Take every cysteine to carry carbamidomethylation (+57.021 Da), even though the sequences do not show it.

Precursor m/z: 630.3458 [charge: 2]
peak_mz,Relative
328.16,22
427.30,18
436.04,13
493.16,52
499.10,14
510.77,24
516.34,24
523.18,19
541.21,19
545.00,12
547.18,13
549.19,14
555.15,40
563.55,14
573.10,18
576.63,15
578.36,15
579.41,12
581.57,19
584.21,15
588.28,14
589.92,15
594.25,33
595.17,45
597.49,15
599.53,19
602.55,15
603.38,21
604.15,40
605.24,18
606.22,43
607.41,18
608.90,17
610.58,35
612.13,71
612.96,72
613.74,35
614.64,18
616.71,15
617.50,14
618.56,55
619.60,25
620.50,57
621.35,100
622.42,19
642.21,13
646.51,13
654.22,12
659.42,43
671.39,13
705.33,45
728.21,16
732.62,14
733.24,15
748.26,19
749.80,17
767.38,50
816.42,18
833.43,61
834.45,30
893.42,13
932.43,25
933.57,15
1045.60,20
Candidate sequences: {"VDLVQVLGSDSK": "firm, 99%"}
Modifications: none
Calculated mass: 1258.6769 Da
Precursor mass error: +0.1 ppm
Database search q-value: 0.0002
Neutral mass: 1258.677 Da
Marked peaks:
  328.16 b(3)
  427.30 b(4)
  436.04 y(4)
  493.16 y(5)
  555.15 b(5)
  588.28 y(6)-H2O
  606.22 y(6)
  607.41 y(6) M+1
  621.35 prec-H2O(2+)
  705.33 y(7)
  767.38 b(7)
  833.43 y(8)
  834.45 y(8) M+1
  893.42 b(9)-H2O
  932.43 y(9)
  933.57 y(9) M+1
  1045.60 y(10)

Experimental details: The protease used was trypsin. Ion dissociation was performed by CID. Low-resolution MS/MS; allow 0.5 m/z on fragment masses.